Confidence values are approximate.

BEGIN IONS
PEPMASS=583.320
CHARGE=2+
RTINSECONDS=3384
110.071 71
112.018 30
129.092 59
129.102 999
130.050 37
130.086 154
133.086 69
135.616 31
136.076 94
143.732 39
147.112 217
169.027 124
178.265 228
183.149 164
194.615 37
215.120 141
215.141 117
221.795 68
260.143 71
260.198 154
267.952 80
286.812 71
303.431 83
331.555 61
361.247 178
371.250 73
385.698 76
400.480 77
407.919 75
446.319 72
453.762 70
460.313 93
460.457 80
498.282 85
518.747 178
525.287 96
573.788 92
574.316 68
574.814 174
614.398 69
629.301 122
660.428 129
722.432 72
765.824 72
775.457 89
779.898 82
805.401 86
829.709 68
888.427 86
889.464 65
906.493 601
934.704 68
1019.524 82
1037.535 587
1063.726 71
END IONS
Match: KMMDVTVTIK, 99%
Mods: none
Theoretical neutral mass: 1164.6247 Da
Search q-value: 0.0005
Residues the ladder does not order: V5-T6
Annotated peaks: y(1)-H2O 129.102; y(1)-NH3 130.086; y(1) 147.112; int. TI 215.141; b(2) 260.143; y(2) 260.198; y(3) 361.247; y(4) 460.313; precursor-H2O 2+ 574.316; precursor-NH3 2+ 574.814; y(6) 660.428; y(7) 775.457; b(7) 805.401; b(8)-H2O 888.427; y(8)-NH3 889.464; y(8) 906.493; b(9) 1019.524; y(9) 1037.535

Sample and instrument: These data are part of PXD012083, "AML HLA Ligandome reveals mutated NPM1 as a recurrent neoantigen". Taxon: Homo sapiens. The sample: clinical group: acute myeloid leukemia; extract: HLA-bound peptides (immunoprecipitation). Peptides analyzed as is, no protease digest. Fragmentation: HCD.